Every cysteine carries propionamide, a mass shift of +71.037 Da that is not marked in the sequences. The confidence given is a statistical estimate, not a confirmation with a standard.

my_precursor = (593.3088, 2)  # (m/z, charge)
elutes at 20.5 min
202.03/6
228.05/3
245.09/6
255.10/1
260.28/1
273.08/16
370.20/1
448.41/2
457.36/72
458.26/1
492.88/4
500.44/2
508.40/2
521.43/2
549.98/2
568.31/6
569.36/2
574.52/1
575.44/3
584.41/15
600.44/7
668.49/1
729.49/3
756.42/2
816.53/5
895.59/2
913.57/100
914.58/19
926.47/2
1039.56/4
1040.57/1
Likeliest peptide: SGGAPSEPTAAIK
Assignment confidence: 0.99
Could also be: none found
Mods: none | Molecular formula: C50H84N14O19 | Calculated mass: 1184.6037 Da | Precursor mass error: -0.6 ppm | Intensity explained: 93% | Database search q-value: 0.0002 | Observed mass: 1184.603 Da | Residues whose order the peaks leave open: S1-G2, P8-A11
Assignments:
260.28 y2
600.44 y6
729.49 y7
816.53 y8
913.57 y9
492.88 y10 2+
521.43 y11 2+
202.03 b3
273.08 b4
370.20 b5
926.47 b11
1039.56 b12
895.59 y9-H2O
568.31 b7-H2O
245.09 a4
457.36 y9 2+ or b6
584.41 precursor-H2O 2+
569.36 b7-H2O isotope
914.58 y9 isotope
1040.57 b12 isotope

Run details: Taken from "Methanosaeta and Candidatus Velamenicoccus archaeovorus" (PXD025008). Sample conditions: run type: fraction series; organism: Methanosaeta and Candidatus Velamenicoccus archaeovorus (enrichment culture); material: cells; medium: methanogenic medium with limonene as carbon source; extract: 10 000 S pellet (10kS cells); fraction: gel slice 02. Digested with trypsin. Data were collected with CID fragmentation on LTQ Orbitrap Velos. Fragment masses are of low resolution, good to about 0.5 m/z.